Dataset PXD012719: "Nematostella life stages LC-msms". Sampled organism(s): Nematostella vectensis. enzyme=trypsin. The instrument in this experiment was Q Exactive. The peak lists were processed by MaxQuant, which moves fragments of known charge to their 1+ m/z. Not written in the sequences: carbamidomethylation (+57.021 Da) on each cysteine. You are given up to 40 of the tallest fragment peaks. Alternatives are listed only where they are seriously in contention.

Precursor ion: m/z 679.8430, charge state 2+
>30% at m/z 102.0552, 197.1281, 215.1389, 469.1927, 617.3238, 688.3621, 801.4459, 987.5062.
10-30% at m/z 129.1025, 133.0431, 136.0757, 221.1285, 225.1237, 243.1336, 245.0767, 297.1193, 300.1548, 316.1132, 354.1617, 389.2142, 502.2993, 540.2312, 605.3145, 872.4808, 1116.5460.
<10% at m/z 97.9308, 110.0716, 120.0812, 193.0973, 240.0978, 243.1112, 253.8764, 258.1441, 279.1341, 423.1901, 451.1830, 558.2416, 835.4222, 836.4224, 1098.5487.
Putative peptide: ELEDALADLNQK [0.99]
Chemical formula: C57H95N15O23; Precursor mass error: -0.8 ppm; Explained intensity: 77%; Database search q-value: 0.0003; Source protein: Tropomyosin 3 (Q0ZDL9); Residues: 231-242; Neutral mass: 1357.671 Da
Assigned peaks: a1 (102.0552); y1-H2O (129.1025); a2 (215.1389); b2-H2O (225.1237); b2 (243.1336); internal-ED (245.0767); y2-NH3 (258.1441); internal-DAL (300.1548); internal-EDA (316.1132); b3-H2O (354.1617); y3 (389.2142); b4-H2O (469.1927); y4 (502.2993); b5-H2O (540.2312); b5 (558.2416); y5 (617.3238); y6 (688.3621); y7 (801.4459); y8 (872.4808); y9 (987.5062); y10-H2O (1098.5487); y10 (1116.5460)